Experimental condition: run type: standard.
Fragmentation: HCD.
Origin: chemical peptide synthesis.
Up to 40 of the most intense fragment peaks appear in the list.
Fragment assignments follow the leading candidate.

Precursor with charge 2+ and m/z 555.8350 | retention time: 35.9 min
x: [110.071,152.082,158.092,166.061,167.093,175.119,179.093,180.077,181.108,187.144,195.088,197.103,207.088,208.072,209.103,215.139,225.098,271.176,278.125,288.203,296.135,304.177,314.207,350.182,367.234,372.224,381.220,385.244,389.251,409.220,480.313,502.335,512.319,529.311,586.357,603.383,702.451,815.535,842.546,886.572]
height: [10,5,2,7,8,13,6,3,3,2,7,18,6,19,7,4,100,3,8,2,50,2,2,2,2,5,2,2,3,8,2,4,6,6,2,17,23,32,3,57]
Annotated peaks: H immonium = 110.07, y1-NH3 = 158.09, y1 = 175.12, HA-CO internal = 181.11, TL-CO internal = 187.14, a2 = 197.10, b2-H2O = 207.09, HA internal = 209.10, TL internal = 215.14, b2 = 225.10, y2-NH3 = 271.18, b3-H2O = 278.13, y2 = 288.20, b3 = 296.14, LVT internal = 314.21, y3-NH3 = 372.22, ALVT internal = 385.24, y3 = 389.25, b4 = 409.22, y4 = 502.34, y9++ = 512.32, y5-NH3 = 586.36, y5 = 603.38, y6 = 702.45, y7 = 815.54, y8 = 886.57
Possible identities:
1) SHALVTLTLR	0.99
Chemical formula: C49H87N15O14; Mass error: -0.2 ppm; Matched intensity: 84%; Stretches of unproven order: none